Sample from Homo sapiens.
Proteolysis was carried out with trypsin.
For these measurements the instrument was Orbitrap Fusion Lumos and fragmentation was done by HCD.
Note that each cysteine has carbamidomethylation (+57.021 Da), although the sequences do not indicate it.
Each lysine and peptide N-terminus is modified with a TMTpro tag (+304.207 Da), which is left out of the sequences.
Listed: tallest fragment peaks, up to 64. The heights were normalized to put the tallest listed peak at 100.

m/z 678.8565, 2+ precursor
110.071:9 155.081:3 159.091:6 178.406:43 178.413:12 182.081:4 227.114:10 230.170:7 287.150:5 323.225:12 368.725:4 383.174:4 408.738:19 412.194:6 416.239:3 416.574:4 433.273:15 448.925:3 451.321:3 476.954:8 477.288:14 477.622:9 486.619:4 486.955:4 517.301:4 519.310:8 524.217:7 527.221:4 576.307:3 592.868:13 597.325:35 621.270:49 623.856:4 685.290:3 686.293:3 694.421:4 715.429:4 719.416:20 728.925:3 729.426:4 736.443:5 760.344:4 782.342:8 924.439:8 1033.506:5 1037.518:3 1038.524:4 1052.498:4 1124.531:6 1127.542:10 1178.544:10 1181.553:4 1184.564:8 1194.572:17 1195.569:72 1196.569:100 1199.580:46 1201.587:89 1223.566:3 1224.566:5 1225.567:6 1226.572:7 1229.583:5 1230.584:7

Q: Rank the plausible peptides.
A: QFRPPMGGY (prob. 95%)

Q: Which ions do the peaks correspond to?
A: y1 182.081, b4-NH3++ 408.738, b1 433.273, y5 524.217, y6 621.270, b3-NH3 719.416, b3 736.443, y7-NH3 760.344, y8 924.439

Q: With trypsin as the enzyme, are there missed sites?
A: Missed sites: 0.

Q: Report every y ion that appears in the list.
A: y1, y5, y6 and y8.

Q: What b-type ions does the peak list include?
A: b1 and b3.

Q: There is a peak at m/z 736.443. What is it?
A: It is b3 at m/z 736.443: the first 3 residues (QFR), charge 1+.